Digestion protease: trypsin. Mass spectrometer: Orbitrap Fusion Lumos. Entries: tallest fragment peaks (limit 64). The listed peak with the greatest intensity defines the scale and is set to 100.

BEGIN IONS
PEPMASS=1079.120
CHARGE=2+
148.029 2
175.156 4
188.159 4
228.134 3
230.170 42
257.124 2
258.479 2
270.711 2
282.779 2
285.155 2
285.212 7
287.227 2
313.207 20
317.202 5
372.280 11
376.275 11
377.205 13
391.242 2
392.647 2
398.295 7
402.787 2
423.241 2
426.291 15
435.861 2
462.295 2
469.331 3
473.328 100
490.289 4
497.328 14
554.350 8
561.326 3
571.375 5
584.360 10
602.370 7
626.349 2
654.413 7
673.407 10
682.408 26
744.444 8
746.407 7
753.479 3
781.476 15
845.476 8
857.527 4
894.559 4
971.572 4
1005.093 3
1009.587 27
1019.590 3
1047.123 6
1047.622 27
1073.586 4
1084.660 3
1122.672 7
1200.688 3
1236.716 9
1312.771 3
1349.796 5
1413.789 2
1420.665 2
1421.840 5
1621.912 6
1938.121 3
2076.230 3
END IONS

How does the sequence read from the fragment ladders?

Precursor m/z = 1079.120, charge = 2+, neutral mass = 2156.225 Da.

Series: y; read from: C-terminus; start: water plus a proton (19.018):
y1 376.275: +357.257 = K(+229.16)
y2 473.328: +97.053 = P
y3 602.370: +129.042 = E
y4 673.407: +71.037 = A
y5 744.444: +71.037 = A
y6 857.527: +113.083 = L/I
y7 971.572: +114.045 = N
y8 1084.660: +113.088 = L/I
y10 1312.771: +228.111 = tentatively D + L/I, or E + V, or M + P, order unknown
Difference between MH+ and the last y ion: 844.46 = a gap, left open

b series | from N-terminus | start H+ (1.007):
b1 377.205: +376.198 = M(+15.99) with the terminal +229.16
b2 490.289: +113.084 = L/I
b3 561.326: +71.037 = A
b5 746.407: +185.081 = tentatively A + N, or G + Q, order unknown
b6 845.476: +99.069 = V
b8 1073.586: +228.110 = tentatively D + L/I, or E + V, or M + P, order unknown
b 1413.789: +340.203 = a gap, left open

Sequence with mass gaps: (tmt)-M(ox)LA[gap 185.081]V[gap 228.110]LNLAAEPK(tmt). L stands for leucine or isoleucine, which have the same mass.

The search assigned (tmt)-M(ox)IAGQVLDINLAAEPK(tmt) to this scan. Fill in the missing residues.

The gap of 185.081 is GQ, calculated 185.080.
The gap of 228.110 is LD, calculated 228.111.
The peptide's calculated mass is 2156.228 Da.

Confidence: secure, 99%
Fragment annotation: {"y1": 376.275, "y2": 473.328, "y3": 602.370, "y4": 673.407, "y5": 744.444, "y6": 857.527, "y7": 971.572, "y8": 1084.660, "y10": 1312.771, "b1": 377.205, "b2": 490.289, "b3": 561.326, "b5": 746.407, "b6": 845.476, "b8": 1073.586, "b11": 1413.789, "y3-H2O": 584.360, "b2-CH4SO": 426.291, "b3-CH4SO": 497.328, "b4-CH4SO": 554.350, "b5-CH4SO": 682.408, "b6-CH4SO": 781.476, "b7-CH4SO": 894.559, "b8-CH4SO": 1009.587, "b9-CH4SO": 1122.672, "b10-CH4SO": 1236.716, "b11-CH4SO": 1349.796, "a2": 462.295, "p-CH4SO^2+": 1047.123, "int AGQ": 257.124, "int GQV": 285.155, "cleaved tag": 230.170}